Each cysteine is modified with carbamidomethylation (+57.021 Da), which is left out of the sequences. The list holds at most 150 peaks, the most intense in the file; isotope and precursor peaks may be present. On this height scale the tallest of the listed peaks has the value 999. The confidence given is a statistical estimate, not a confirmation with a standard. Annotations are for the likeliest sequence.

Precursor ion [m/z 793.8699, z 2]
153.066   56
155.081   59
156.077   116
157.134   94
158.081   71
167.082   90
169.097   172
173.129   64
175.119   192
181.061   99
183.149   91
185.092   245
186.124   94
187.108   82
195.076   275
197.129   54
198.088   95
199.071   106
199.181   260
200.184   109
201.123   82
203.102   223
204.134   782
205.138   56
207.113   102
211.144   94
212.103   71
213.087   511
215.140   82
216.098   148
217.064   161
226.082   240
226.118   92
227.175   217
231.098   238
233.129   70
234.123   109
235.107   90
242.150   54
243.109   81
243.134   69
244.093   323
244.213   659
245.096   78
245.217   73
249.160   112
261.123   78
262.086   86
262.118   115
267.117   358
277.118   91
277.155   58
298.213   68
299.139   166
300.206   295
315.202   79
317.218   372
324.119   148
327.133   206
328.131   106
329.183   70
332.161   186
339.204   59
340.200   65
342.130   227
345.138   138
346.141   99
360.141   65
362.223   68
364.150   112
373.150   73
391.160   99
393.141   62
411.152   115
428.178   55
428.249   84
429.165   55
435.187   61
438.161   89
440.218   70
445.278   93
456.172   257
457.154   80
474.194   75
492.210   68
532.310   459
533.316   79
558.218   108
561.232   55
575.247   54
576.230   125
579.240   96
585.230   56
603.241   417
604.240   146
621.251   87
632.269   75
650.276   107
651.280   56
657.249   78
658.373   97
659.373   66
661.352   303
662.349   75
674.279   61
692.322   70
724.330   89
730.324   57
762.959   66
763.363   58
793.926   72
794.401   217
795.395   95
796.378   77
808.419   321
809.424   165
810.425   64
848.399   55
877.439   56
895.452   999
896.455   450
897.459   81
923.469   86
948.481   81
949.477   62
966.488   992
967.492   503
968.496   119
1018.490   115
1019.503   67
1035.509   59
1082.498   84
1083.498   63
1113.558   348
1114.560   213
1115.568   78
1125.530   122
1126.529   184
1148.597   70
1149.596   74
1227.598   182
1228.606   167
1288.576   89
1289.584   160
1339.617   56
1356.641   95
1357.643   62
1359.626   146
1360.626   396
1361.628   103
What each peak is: y(2)+ +GK 204.134, y(3)+ +I 317.218, y(4)+ +Q 445.278, y(5)+ +S 532.310, y(6)+ +E 661.352, y(7)+ +F 808.419, y(8)+ +S 895.452, y(9)+ +A 966.488, y(10)+ +F 1113.558, y(11)+ +N 1227.598, y(12)+ +E 1356.641, b(2)+ +ET 231.098, b(3)+ +E 360.141, b(5)+ +NF 621.251, y(2)-H2O+ 186.124, y(2)-NH3+ 187.108, y(4)-NH3+ 428.249, y(8)-H2O+ 877.439, y(9)-H2O+ 948.481, y(12)-NH3+ 1339.617, b(2)-H2O+ 213.087, b(3)-H2O+ 342.130, b(4)-H2O+ 456.172, b(4)-NH3+ 457.154, b(5)-H2O+ 603.241, b(6)-H2O+ 674.279, a(2)+ 203.102, internal SQ-H2O 198.088, internal SF-CO 207.113, internal SQ 216.098, internal EN-H2O 226.082, internal NF-CO 234.123, internal SF 235.107, internal QI 242.150, internal EN 244.093, internal NF 262.118, internal FE 277.118, internal SQI 329.183, internal TEN 345.138, internal SFE-H2O 346.141, internal SFE 364.150, internal ENF-H2O 373.150, internal ENF 391.160, internal ASFE 435.187, internal TENF 492.210, y(2)+ 13C 205.138, internal EN 13C 245.096, y(5)+ 13C 533.316, b(5)-H2O+ 13C 604.240, y(7)+ 13C 809.424, y(7)+ 13C2 810.425, y(8)+ 13C 896.455, y(8)+ 13C2 897.459, y(9)-H2O+ 13C 949.477, y(9)+ 13C 967.492, y(9)+ 13C2 968.496, y(10)+ 13C 1114.560, y(10)+ 13C2 1115.568, y(11)+ 13C 1228.606, y(12)+ 13C 1357.643
Top candidate: ETENFASFESQIGK, confident
Formula: C69H103N17O26
Backbone bonds with an ion: 11 of 13
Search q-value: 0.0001
From protein: Ran-binding protein, putative (EHI_009630, C4LZ37)
Position in protein: 932-945
Observed mass: 1585.725 Da
Further peaks fit a co-eluting peptide: YYLLQESVNYPAK, 2+, precursor 794.41. Ions: y(3)+ 315.202, b(2)+ 327.133, b(3)+ 440.218, y(9)+ 1035.509, y(10)+ 1148.597

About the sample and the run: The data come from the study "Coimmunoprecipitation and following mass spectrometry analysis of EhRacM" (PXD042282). Material from Entamoeba histolytica HM-1:IMSS was analysed. Conditions of this sample: strain: HM-1:IMSS; material: trophozoites; genotype: empty vector (pEhEx-HA mock); treatment: DSP crosslinking; medium: BIS medium; extract: anti-HA co-immunoprecipitation eluate. Proteins were cut into peptides with trypsin. Instrument of acquisition: Orbitrap Fusion Lumos.